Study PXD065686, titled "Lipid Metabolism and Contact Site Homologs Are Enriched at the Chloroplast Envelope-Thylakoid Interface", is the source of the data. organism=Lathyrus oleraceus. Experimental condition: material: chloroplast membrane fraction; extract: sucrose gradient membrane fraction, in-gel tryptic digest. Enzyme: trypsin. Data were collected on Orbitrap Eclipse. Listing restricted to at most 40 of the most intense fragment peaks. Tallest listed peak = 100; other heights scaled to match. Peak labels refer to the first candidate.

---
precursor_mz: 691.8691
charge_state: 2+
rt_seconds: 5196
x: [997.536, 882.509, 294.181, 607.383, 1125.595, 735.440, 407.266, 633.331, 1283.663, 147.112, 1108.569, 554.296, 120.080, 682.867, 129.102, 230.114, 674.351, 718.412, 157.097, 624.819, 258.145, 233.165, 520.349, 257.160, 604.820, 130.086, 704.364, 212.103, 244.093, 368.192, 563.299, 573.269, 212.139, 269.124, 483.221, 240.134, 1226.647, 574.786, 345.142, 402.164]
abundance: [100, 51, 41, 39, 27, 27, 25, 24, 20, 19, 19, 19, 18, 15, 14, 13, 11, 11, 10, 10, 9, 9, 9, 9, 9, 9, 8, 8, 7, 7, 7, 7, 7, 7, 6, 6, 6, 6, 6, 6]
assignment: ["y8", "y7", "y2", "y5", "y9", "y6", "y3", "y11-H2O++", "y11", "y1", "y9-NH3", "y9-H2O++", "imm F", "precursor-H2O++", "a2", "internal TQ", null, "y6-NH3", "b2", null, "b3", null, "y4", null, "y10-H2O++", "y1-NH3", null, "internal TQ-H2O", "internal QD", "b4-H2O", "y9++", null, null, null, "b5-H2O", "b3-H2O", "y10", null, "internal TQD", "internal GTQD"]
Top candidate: VGTQDFQSLLFK [very high, 99%]
Modifications: none
Mass error: -0.4 ppm
Source protein: Uncharacterized protein (KIW84_070013, A0A9D4VEK6)
Residues: 221-232
Species: Pisum sativum